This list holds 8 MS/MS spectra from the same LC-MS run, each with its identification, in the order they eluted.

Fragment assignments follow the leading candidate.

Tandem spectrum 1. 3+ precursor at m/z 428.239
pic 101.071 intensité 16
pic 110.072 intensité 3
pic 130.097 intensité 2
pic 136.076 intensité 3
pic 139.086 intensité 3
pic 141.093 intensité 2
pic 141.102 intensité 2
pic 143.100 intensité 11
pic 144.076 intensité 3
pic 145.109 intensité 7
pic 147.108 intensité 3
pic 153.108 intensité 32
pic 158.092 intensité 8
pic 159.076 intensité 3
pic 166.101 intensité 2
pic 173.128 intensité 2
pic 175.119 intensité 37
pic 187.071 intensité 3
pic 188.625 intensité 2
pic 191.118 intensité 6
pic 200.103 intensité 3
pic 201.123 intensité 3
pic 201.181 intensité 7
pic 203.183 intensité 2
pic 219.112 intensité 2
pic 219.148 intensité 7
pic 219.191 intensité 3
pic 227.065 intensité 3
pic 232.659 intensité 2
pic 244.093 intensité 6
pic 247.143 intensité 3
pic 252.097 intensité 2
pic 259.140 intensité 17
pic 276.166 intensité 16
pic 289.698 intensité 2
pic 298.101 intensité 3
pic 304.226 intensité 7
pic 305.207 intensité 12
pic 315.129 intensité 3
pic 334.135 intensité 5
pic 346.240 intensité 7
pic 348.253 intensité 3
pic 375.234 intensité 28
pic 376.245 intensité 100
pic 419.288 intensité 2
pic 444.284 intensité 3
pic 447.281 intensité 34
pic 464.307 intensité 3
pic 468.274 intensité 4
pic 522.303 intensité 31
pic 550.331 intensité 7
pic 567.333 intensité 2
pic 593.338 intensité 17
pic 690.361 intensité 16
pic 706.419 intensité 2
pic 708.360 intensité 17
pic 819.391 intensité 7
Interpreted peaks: {"175.119": "y1 +R", "276.166": "y2 +T", "375.234": "y3 +V", "522.303": "y4 +F", "593.338": "y5 +A", "708.360": "y6 +D", "376.245": "b1 +(itraq8)-A", "447.281": "b2 +A", "690.361": "b4 +QD", "158.092": "y1-17", "259.140": "y2-17", "819.391": "y7-17", "348.253": "a1", "419.288": "a2", "159.076": "internal-DA-28", "173.128": "internal-VT-28", "187.071": "internal-DA", "191.118": "internal-AF-28", "200.103": "internal-AQ", "201.123": "internal-VT", "219.112": "internal-AF", "219.148": "internal-FV-28", "244.093": "internal-QD", "247.143": "internal-FV", "315.129": "internal-AQD", "101.071": "Q immonium"}
ID: (itraq8)-AAQDAFVTR
Conf.: very high
Mods: an iTRAQ 8-plex tag on the N-terminus
Formula: C49[13C]7H91N16[15N]O17
Theoretical neutral mass: 1281.6984 Da
Bonds covered: 8 of 8
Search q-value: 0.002

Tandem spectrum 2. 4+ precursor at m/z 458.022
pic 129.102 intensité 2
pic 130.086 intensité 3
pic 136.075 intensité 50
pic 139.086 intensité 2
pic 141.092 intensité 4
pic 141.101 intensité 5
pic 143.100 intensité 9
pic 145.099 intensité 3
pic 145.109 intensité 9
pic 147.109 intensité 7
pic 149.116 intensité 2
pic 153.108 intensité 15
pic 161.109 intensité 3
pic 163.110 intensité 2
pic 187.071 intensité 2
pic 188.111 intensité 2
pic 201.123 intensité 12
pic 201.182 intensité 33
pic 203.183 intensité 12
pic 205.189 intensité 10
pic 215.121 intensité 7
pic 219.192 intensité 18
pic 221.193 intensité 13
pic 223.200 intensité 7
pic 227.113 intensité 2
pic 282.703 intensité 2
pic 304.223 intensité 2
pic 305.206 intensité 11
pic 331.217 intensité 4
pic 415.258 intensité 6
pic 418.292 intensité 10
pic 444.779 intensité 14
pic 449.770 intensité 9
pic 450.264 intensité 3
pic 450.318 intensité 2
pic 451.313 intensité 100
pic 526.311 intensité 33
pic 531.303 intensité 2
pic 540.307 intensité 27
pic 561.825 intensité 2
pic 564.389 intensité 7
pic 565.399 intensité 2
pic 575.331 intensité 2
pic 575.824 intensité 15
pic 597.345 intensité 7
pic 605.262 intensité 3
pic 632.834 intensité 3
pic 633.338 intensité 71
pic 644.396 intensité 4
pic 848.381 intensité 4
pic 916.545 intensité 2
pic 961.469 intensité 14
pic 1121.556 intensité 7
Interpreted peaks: {"451.313": "y1 +K(itraq8)", "282.703": "y2^2+ +I", "418.292": "b1 +(itraq8)-L", "331.217": "b3^2+ +SR", "415.258": "b5^2+ +PA", "916.545": "b6 +S", "540.307": "b7^2+ +Y", "575.824": "b8^2+ +A", "633.338": "b9^2+ +D", "644.396": "b3-17", "449.770": "b6-18^2+", "450.264": "b6-17^2+", "531.303": "b7-18^2+", "187.071": "internal-AD", "136.075": "Y immonium"}
ID: (itraq8)-LSRPASYADIK(itraq8)
Conf.: very high
Mods: an iTRAQ 8-plex tag on the N-terminus and an iTRAQ 8-plex tag on K11
Formula: C68[13C]14H137N21[15N]2O23
Theoretical neutral mass: 1828.0668 Da
Bonds covered: 8 of 10
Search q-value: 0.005

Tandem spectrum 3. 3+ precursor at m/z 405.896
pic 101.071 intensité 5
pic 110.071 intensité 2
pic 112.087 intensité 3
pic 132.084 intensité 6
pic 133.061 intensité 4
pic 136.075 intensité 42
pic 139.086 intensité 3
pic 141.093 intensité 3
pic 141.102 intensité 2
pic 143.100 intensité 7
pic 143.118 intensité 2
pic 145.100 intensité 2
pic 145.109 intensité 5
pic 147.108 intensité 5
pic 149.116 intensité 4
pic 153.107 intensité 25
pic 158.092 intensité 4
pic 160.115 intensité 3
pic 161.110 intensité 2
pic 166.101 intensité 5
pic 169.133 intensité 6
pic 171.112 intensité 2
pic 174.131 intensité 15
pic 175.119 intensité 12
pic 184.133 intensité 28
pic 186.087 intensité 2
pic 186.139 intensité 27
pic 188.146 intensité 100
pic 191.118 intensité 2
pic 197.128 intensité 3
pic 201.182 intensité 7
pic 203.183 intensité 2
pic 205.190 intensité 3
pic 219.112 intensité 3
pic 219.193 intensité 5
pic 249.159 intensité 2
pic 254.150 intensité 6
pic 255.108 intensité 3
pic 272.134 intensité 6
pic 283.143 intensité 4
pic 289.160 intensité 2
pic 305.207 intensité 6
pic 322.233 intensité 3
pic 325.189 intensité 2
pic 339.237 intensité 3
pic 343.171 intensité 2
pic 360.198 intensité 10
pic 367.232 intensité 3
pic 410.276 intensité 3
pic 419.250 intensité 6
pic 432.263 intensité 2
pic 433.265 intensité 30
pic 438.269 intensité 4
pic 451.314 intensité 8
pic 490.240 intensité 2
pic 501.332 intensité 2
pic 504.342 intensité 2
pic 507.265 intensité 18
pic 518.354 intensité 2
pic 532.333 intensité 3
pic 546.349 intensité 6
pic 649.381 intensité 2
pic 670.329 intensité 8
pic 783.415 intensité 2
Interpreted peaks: {"175.119": "y1 +R", "289.160": "y2 +N", "360.198": "y3 +A", "507.265": "y4 +F", "670.329": "y5 +Y", "783.415": "y6 +L", "433.265": "b1 +(itraq8)-Q", "546.349": "b2 +L", "158.092": "y1-17", "272.134": "y2-17", "343.171": "y3-17", "490.240": "y4-17", "518.354": "a2", "101.071": "Q immonium", "112.087": "R-17 immonium", "136.075": "Y immonium"}
ID: (itraq8)-QLYFANR
Conf.: very high
Mods: an iTRAQ 8-plex tag on the N-terminus
Formula: C49[13C]7H86N15[15N]O14
Theoretical neutral mass: 1214.6715 Da
Bonds covered: 6 of 6
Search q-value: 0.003

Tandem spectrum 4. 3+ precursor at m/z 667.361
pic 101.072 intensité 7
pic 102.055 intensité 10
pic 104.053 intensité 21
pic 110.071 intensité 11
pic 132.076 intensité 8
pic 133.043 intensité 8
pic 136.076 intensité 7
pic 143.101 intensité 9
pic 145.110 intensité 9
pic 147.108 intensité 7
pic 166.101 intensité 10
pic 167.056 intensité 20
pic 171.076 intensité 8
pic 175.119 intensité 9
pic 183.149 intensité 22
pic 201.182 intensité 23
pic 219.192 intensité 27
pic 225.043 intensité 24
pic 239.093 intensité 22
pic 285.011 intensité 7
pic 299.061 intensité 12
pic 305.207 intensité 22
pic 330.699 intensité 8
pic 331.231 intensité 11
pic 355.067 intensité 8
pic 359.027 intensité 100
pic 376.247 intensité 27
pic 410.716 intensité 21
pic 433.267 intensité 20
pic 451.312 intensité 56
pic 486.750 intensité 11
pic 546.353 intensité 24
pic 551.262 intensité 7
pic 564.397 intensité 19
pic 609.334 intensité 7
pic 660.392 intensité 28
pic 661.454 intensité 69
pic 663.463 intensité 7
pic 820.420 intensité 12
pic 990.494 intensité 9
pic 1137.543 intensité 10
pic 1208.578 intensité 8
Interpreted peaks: {"451.312": "y1 +K(itraq8)", "564.397": "y2 +I", "661.454": "y3 +P", "331.231": "y3^2+", "376.247": "b1 +(itraq8)-A", "433.267": "b2 +G", "546.353": "b3 +L", "660.392": "b4 +N", "820.420": "b5 +C(cam)", "1137.543": "b8 +STE", "1208.578": "b9 +A", "990.494": "b7-18", "102.055": "E immonium", "104.053": "M immonium", "133.043": "C(cam) immonium", "305.207": "cleaved tag"}
ID: (itraq8)-AGLNC(cam)STEAMPIK(itraq8)
Conf.: very high
Mods: an iTRAQ 8-plex tag on the N-terminus, carbamidomethylation on C5 and an iTRAQ 8-plex tag on K13
Formula: C71[13C]14H146N22[15N]2O26S2
Theoretical neutral mass: 1999.0692 Da
Bonds covered: 10 of 12
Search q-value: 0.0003

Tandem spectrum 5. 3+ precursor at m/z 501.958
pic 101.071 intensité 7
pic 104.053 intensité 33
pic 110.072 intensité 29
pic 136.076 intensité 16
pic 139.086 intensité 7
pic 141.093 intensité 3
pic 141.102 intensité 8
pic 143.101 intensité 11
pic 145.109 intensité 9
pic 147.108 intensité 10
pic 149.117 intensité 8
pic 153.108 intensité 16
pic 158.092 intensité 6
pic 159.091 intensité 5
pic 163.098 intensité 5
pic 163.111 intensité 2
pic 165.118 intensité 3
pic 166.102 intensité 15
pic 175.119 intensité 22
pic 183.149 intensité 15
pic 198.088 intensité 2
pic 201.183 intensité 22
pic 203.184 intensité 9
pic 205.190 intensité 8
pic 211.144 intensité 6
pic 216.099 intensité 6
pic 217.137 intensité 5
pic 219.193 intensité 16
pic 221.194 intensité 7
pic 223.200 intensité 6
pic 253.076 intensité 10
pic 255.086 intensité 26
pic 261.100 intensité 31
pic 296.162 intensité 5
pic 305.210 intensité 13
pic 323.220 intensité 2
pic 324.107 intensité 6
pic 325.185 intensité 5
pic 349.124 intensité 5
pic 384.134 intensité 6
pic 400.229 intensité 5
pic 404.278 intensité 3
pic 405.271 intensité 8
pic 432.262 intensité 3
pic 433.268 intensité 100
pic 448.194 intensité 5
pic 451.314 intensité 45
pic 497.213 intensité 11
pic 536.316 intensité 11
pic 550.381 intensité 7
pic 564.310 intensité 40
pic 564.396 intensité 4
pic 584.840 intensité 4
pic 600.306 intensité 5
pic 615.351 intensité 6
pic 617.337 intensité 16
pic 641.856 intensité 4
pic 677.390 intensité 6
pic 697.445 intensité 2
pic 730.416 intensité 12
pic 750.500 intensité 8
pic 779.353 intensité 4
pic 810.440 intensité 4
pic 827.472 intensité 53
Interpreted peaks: {"175.119": "y1 +R", "617.337": "y5", "730.416": "y6 +L", "827.472": "y7 +P", "433.268": "b1 +(itraq8)-Q", "564.310": "b2 +M", "677.390": "b3 +L", "158.092": "y1-17", "600.306": "y5-17", "810.440": "y7-17", "405.271": "a1", "536.316": "a2", "325.185": "internal-PLN", "101.071": "Q immonium", "104.053": "M immonium", "305.210": "cleaved tag"}
ID: (itraq8)-QMLPLNTNIR
Conf.: very high
Mods: an iTRAQ 8-plex tag on the N-terminus
Formula: C58[13C]7H114N19[15N]O18S
Theoretical neutral mass: 1502.8546 Da
Bonds covered: 6 of 9
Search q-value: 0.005

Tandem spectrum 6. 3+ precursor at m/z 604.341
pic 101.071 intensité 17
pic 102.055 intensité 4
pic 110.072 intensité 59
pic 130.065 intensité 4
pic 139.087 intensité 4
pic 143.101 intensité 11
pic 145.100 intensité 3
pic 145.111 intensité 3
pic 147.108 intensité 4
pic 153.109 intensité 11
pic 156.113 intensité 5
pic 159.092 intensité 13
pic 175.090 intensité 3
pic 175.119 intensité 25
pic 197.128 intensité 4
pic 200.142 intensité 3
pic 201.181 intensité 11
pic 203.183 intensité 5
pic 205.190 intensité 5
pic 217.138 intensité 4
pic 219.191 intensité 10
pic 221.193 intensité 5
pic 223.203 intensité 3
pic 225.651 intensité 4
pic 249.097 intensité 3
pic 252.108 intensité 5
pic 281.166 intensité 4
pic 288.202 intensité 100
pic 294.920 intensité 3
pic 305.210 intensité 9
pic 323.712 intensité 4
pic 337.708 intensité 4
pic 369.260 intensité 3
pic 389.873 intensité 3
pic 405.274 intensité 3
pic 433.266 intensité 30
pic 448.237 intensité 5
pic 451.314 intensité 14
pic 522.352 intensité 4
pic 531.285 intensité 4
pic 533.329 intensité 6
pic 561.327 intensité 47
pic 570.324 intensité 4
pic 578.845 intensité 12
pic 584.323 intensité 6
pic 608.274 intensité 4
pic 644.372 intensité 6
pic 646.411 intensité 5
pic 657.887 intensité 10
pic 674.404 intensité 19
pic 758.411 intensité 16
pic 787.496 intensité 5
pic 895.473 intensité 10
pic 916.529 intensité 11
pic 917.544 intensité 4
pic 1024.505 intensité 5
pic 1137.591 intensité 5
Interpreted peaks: {"175.119": "y1 +R", "288.202": "y2 +I", "531.285": "y4 +QD", "644.372": "y5 +L", "758.411": "y6 +N", "895.473": "y7 +H", "448.237": "y7^2+", "1024.505": "y8 +E", "1137.591": "y9 +L", "433.266": "b1 +(itraq8)-Q", "561.327": "b2 +Q", "674.404": "b3 +I", "787.496": "b4 +L", "916.529": "b5 +E", "584.323": "b7^2+ +HN", "405.274": "a1", "533.329": "a2", "646.411": "a3", "252.108": "internal-HN", "101.071": "Q immonium", "102.055": "E immonium", "110.072": "H immonium", "305.210": "cleaved tag"}
ID: (itraq8)-QQILEHNLQDIR
Conf.: very high
Mods: an iTRAQ 8-plex tag on the N-terminus
Formula: C71[13C]7H131N24[15N]O24
Theoretical neutral mass: 1810.0004 Da
Bonds covered: 10 of 11
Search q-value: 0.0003

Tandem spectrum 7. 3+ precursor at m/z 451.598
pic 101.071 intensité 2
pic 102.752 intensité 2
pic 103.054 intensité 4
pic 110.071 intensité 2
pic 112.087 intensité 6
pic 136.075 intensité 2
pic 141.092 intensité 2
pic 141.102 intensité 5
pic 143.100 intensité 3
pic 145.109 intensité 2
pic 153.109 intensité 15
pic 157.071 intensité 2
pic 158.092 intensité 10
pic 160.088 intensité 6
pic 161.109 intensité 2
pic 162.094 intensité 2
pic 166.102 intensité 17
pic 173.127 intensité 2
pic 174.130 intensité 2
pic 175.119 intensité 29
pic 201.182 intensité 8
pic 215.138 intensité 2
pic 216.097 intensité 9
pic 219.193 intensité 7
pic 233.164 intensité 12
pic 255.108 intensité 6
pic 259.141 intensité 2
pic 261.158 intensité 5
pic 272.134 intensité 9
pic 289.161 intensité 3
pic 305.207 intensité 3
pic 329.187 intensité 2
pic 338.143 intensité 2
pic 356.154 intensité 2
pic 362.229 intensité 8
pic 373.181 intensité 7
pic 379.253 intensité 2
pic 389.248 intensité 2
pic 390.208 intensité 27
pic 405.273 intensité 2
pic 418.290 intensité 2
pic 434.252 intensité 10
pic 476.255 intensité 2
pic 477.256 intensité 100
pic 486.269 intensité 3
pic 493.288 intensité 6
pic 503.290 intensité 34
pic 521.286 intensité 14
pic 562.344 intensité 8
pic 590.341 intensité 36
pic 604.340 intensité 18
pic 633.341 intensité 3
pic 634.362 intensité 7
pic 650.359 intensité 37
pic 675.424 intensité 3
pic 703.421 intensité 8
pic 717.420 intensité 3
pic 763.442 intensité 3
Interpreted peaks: {"175.119": "y1 +R", "289.161": "y2 +N", "390.208": "y3 +T", "503.290": "y4 +L", "650.359": "y5 +F", "763.442": "y6 +L", "362.229": "b1 +(itraq8)-G", "477.256": "b2 +D", "590.341": "b3 +L", "703.421": "b4 +L", "158.092": "y1-17", "272.134": "y2-17", "373.181": "y3-17", "486.269": "y4-17", "633.341": "y5-17", "562.344": "a3", "215.138": "internal-LT", "216.097": "internal-TN", "233.164": "internal-LF-28", "261.158": "internal-LF", "112.087": "R-17 immonium"}
ID: (itraq8)-GDLLFLTNR
Conf.: very high
Mods: an iTRAQ 8-plex tag on the N-terminus
Formula: C54[13C]7H101N16[15N]O17
Theoretical neutral mass: 1351.7767 Da
Bonds covered: 8 of 8
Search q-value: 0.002

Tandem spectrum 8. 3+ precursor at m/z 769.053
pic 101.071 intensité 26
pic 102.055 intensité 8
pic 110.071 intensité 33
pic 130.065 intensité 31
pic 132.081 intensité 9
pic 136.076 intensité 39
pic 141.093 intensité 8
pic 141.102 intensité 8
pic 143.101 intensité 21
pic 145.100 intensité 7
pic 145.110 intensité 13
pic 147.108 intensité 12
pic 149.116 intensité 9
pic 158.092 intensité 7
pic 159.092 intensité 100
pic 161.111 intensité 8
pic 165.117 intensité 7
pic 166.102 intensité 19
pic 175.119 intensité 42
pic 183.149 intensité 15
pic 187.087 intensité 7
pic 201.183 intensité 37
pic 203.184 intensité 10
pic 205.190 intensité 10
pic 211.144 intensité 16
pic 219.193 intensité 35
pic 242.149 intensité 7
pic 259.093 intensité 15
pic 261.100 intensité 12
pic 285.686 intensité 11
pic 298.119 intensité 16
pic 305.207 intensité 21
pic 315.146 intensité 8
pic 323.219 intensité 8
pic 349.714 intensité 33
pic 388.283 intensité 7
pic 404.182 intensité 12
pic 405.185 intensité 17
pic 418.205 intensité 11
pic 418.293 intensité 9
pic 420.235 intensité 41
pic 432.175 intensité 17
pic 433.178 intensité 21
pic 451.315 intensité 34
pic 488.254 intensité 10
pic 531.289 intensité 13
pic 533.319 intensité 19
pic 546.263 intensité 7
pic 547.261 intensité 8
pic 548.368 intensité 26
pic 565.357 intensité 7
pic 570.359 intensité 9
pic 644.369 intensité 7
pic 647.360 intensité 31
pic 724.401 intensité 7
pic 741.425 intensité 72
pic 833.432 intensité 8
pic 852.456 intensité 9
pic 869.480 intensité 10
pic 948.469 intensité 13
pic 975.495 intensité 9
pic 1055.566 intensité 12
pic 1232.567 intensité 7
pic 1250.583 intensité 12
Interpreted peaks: {"175.119": "y1 +R", "418.205": "y3 +QD", "531.289": "y4 +I", "644.369": "y5 +L", "741.425": "y6 +P", "869.480": "y7 +Q", "1055.566": "y8 +W", "420.235": "b1 +(itraq8)-D", "533.319": "b2 +I", "647.360": "b3 +N", "833.432": "b4 +W", "948.469": "b5 +D", "1250.583": "b8 +SSQ", "158.092": "y1-17", "724.401": "y6-17", "852.456": "y7-17", "1232.567": "b8-18", "101.071": "Q immonium", "159.092": "W immonium"}
ID: (itraq8)-DINWDSSQWQPLIQDR
Conf.: very high
Mods: an iTRAQ 8-plex tag on the N-terminus
Formula: C95[13C]7H153N28[15N]O32
Theoretical neutral mass: 2304.1442 Da
Bonds covered: 12 of 15
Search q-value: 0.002

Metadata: Proteolysis: trypsin. Recorded on Q Exactive.